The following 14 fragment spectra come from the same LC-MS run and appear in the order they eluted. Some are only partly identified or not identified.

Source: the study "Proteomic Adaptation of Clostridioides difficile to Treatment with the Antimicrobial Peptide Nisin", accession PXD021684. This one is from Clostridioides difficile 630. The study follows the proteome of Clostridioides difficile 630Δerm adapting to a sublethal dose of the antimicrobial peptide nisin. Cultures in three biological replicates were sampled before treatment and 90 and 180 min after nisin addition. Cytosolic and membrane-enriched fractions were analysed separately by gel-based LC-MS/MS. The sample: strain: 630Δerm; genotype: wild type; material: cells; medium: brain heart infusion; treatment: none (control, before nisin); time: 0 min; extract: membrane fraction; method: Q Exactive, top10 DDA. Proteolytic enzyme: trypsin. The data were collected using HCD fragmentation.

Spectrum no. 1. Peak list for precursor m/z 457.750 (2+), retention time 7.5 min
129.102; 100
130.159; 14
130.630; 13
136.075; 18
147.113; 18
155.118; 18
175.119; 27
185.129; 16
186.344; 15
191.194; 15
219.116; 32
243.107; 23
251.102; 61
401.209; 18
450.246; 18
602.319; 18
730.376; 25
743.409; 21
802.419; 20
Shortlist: none found
Neutral mass: 913.485 Da

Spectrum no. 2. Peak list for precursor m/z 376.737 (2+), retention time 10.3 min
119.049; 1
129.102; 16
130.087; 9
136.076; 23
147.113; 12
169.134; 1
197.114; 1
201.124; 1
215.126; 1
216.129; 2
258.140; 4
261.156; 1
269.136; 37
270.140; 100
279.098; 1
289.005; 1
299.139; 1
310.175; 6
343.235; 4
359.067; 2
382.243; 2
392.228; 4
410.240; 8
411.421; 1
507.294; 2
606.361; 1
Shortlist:
1) [Gln->pyro-Glu]-QGKLPVK | 0.50
Neutral mass: 751.459 Da
Matched peaks: 129.102 is y1-H2O, 147.113 is y1, 130.087 is y1-NH3, 410.240 is b4, 343.235 is y3, 392.228 is b4-H2O, 507.294 is b5, 382.243 is a4, 606.361 is b6

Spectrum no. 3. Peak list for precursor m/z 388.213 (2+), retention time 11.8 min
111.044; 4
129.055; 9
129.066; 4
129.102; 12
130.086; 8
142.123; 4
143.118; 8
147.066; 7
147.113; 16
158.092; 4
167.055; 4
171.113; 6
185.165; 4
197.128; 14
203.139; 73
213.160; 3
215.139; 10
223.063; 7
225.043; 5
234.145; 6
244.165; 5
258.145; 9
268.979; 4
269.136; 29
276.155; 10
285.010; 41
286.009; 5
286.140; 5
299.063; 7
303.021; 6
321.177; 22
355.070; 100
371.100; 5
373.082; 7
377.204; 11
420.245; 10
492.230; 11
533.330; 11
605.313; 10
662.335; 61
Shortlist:
1) IGIDTEK | 0.95
Formula: C33H58N8O13; Share of listed intensity explained: 29%; Taxon: Clostridioides difficile; Neutral mass: 774.411 Da; Residues whose order the peaks leave open: none
Matched peaks: 662.335 is y6, 147.113 is y1, 129.102 is y1-H2O, 492.230 is y4, 377.204 is y3, 276.155 is y2, 605.313 is y5, 258.145 is y2-H2O, 130.086 is y1-NH3, 143.118 is a2, 171.113 is b2, 286.140 is internal-GID

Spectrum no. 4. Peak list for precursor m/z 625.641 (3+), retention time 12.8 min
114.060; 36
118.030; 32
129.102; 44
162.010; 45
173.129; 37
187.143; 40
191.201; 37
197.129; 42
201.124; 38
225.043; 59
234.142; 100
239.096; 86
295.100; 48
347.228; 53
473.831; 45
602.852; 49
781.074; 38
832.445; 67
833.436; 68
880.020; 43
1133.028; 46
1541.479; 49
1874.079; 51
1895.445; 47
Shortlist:
1) INTNEKNDNQEDIISK | 0.60
Neutral mass: 1873.901 Da
Matched peaks: 234.142 is y2, 832.445 is y7, 347.228 is y3, 129.102 is y1-H2O

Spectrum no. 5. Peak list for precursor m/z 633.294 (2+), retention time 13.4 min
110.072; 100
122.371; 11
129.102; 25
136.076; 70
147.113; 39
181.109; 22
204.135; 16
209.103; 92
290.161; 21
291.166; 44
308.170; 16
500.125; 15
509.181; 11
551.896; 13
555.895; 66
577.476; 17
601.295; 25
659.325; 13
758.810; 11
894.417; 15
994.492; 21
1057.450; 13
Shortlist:
1) HAVLM[Oxidation]DYESGK | 0.75
Neutral mass: 1264.573 Da
Matched peaks: 110.072 is immonium H, 209.103 is b2, 136.076 is immonium Y, 291.166 is y3, 147.113 is y1, 129.102 is y1-H2O, 601.295 is precursor-CH4SO++, 181.109 is a2, 290.161 is b3-H2O, 204.135 is y2, 308.170 is b3, 894.417 is y8-CH4SO

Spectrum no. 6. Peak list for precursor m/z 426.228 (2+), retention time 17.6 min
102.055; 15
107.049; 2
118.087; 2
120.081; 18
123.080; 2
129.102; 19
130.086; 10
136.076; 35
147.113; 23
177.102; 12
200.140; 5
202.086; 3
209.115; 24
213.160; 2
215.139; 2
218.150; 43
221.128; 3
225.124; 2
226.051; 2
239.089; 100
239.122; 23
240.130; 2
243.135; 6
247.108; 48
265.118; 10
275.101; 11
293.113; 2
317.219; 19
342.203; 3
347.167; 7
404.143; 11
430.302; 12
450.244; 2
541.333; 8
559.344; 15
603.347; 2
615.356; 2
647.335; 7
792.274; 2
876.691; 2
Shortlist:
1) EYELVAK | 0.95
Formula: C39H62N8O13; Share of listed intensity explained: 49%; Neutral mass: 850.441 Da; Residues whose order the peaks leave open: E1-Y2
Matched peaks: 218.150 is y2, 136.076 is immonium Y, 147.113 is y1, 317.219 is y3, 129.102 is y1-H2O, 102.055 is a1, 559.344 is y5, 430.302 is y4, 275.101 is b2-H2O, 404.143 is b3-H2O, 265.118 is a2, 130.086 is y1-NH3, 541.333 is y5-H2O, 243.135 is internal-EL, 200.140 is y2-H2O, 342.203 is internal-ELV, 213.160 is internal-LV, 215.139 is internal-EL-CO, 293.113 is b2, 225.124 is internal-EL-H2O

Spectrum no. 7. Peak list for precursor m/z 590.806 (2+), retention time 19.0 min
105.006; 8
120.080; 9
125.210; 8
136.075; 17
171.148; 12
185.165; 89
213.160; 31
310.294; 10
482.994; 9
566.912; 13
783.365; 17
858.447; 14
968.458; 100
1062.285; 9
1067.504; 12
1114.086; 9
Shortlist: unidentified
Neutral mass: 1179.597 Da

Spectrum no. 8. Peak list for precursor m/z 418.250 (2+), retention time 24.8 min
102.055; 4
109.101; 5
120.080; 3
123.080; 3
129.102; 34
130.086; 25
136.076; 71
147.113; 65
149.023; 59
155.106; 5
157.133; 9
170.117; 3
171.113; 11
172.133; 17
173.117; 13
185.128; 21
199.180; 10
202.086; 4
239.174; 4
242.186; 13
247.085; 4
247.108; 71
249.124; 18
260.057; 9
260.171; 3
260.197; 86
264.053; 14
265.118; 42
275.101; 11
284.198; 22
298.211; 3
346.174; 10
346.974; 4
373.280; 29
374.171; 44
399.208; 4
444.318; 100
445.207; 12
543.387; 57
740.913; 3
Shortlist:
1) EYVAIIK | 0.95
Formula: C40H66N8O11; Share of listed intensity explained: 71%; Taxon: Clostridioides difficile; Neutral mass: 834.485 Da; Residues whose order the peaks leave open: E1-Y2
Matched peaks: 444.318 is y4, 260.197 is y2, 136.076 is immonium Y, 147.113 is y1, 543.387 is y5, 374.171 is b3-H2O, 265.118 is a2, 129.102 is y1-H2O, 373.280 is y3, 130.086 is y1-NH3, 284.198 is internal-VAI, 185.128 is internal-AI, 242.186 is y2-H2O, 445.207 is b4-H2O, 171.113 is internal-VA, 275.101 is b2-H2O, 157.133 is internal-AI-CO, 102.055 is a1, 298.211 is internal-AII

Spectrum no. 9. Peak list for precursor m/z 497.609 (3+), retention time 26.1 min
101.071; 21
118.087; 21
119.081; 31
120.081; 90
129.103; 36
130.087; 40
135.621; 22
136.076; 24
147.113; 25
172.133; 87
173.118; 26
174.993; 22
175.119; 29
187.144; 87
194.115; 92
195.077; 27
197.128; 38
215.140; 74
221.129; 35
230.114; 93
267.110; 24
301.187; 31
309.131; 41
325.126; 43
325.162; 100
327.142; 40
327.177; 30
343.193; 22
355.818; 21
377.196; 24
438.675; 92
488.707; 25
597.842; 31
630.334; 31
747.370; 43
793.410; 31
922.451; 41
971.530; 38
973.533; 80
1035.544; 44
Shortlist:
1) ITQLLEEM[Oxidation]KLEK | 0.95
Formula: C65H115N15O22S; Share of listed intensity explained: 28%; Taxon: Clostridioides difficile; Neutral mass: 1489.805 Da; Residues whose order the peaks leave open: I1-T2, E7-E11
Matched peaks: 187.144 is a2, 215.140 is b2, 1035.544 is y8, 922.451 is y7, 130.087 is y1-NH3, 197.128 is b2-H2O, 129.103 is y1-H2O, 630.334 is y10-NH3++, 793.410 is y6, 147.113 is y1, 343.193 is b3, 101.071 is immonium Q

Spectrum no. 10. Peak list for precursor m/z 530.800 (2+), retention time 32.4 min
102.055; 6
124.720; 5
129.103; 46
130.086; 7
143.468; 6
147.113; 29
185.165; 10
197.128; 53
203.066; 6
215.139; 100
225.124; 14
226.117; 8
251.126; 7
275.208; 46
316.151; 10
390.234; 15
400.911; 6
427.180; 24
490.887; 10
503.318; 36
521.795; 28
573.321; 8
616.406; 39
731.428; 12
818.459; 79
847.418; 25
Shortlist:
1) ELSDLLDKK | 0.99
Formula: C46H81N11O17; Share of listed intensity explained: 78%; Taxon: Clostridioides difficile; Neutral mass: 1059.585 Da; Residues whose order the peaks leave open: E1-L2
Matched peaks: 215.139 is a2, 818.459 is y7, 275.208 is y2, 129.103 is y1-H2O, 616.406 is y5, 503.318 is y4, 147.113 is y1, 521.795 is precursor-H2O++, 427.180 is b4-H2O, 390.234 is y3, 225.124 is b2-H2O, 731.428 is y6, 316.151 is internal-LSD, 130.086 is y1-NH3, 203.066 is internal-SD, 102.055 is a1

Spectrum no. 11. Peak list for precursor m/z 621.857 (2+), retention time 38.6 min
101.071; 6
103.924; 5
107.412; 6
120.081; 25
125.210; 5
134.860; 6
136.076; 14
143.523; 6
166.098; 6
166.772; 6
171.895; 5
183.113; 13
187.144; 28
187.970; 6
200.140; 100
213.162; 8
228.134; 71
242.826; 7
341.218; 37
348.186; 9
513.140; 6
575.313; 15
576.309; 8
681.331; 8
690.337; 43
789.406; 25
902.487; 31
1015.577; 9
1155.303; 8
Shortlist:
1) INLSITAGQTPK | 0.30
Neutral mass: 1241.699 Da
Matched peaks: 200.140 is a2, 228.134 is b2, 341.218 is b3, 902.487 is y9, 1015.577 is y10, 101.071 is immonium Q

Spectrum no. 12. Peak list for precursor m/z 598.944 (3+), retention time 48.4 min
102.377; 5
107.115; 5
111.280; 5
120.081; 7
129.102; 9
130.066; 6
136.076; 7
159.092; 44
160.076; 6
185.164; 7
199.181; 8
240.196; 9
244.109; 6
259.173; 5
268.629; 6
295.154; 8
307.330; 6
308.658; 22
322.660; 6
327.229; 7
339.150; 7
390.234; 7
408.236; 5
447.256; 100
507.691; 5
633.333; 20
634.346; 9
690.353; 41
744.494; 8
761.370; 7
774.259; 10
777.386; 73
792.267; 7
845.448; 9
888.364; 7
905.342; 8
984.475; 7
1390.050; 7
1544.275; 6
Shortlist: not identified
Neutral mass: 1793.810 Da

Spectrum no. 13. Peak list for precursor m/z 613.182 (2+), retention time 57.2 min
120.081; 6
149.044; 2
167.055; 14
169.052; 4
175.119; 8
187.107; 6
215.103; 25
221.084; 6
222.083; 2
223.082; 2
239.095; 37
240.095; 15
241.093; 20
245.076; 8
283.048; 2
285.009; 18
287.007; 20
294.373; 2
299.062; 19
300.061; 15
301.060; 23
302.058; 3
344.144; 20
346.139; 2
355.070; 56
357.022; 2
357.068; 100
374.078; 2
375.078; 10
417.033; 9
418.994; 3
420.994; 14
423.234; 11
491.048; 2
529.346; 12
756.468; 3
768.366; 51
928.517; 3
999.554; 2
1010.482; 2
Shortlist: none found
Neutral mass: 1224.349 Da

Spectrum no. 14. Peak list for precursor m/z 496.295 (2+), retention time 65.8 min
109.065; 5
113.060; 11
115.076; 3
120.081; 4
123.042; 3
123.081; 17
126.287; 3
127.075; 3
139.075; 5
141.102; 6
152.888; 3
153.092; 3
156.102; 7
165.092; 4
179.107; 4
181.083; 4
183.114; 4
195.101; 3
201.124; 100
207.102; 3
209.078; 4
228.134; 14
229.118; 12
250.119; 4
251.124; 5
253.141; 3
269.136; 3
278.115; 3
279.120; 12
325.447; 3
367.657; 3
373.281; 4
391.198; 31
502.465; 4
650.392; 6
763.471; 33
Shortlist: no peptide assigned
Neutral mass: 990.575 Da